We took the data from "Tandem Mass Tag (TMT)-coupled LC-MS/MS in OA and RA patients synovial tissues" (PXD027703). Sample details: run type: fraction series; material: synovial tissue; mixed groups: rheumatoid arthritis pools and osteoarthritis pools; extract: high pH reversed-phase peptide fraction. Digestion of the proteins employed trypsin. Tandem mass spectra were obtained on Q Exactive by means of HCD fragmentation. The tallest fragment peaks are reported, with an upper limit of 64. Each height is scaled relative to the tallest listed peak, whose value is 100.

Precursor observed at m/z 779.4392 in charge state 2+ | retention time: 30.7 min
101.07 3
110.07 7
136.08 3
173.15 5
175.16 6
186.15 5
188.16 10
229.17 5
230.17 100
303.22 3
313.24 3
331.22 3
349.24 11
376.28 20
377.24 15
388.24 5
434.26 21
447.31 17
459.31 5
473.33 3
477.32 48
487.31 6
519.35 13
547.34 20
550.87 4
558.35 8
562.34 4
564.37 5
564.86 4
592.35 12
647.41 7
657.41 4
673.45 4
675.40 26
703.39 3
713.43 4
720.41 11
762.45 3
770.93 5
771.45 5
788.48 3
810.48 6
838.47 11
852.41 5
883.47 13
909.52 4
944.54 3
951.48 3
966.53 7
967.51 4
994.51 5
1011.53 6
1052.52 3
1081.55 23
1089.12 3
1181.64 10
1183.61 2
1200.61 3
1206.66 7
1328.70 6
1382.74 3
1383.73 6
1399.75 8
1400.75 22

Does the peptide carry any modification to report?
Yes, a TMT 6/10/11-plex tag on the N-terminus and a TMT 6/10/11-plex tag on K9.

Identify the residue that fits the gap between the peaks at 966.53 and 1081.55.
It works out to 115.02, which fits aspartate (D) (residue mass 115.03).

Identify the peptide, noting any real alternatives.
[TMT6plex]-FGLQYQDTK[TMT6plex]
Certainty: almost certain
Competing matches: none in contention

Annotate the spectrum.
m/z 376.28: y1 +K[TMT6plex]
m/z 477.32: y2 +T
m/z 592.35: y3 +D
m/z 720.41: y4 +Q
m/z 883.47: y5 +Y
m/z 1011.53: y6 +Q
m/z 1181.64: y8 +GL
m/z 377.24: b1 +[TMT6plex]-F
m/z 434.26: b2 +G
m/z 547.34: b3 +L
m/z 675.40: b4 +Q
m/z 838.47: b5 +Y
m/z 966.53: b6 +Q
m/z 1081.55: b7 +D
m/z 459.31: y2-H2O
m/z 703.39: y4-NH3
m/z 994.51: y6-NH3
m/z 349.24: a1
m/z 519.35: a3
m/z 647.41: a4
m/z 810.48: a5
m/z 770.93: prec-NH3²⁺
m/z 101.07: imm(Q)
m/z 136.08: imm(Y)
m/z 230.17: whole tag

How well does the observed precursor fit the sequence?
By calculation the m/z is 779.4375, which means an error of +2.2 ppm.

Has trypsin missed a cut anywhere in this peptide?
Zero.

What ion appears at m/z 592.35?
m/z: 592.35 | Ion: y3 | Description: the last 3 residues (DTK), charge 1+

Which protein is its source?
Moesin (MSN, P26038), residues 45 to 53.